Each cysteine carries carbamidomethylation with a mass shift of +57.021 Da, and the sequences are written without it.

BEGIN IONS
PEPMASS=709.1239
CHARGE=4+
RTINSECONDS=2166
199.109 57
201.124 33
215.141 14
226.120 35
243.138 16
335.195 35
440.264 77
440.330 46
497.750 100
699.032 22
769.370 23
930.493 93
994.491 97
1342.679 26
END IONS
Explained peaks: 335.20 (y3 +STK), 994.49 (y9), 497.75 (y9 2+), 201.12 (b2 +LS), 930.49 (y9-CH4SO), 199.11 (TP internal), 215.14 (TL internal), 226.12 (PQ internal)
Interpretation: LSVGSVTSRPSTPTLGTPTPQTM(ox)SVSTK (low)

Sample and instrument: The analysed material came from Homo sapiens. Conditions of this sample: strain: Flp-In T-REx HEK293; material: cell lysate; genotype: stable expression of EGFP-CALCOCO1; treatment: bait: EGFP-CALCOCO1; extract: GFP immunoprecipitate. Proteins were digested with trypsin. Instrument = Q Exactive; fragmentation = HCD.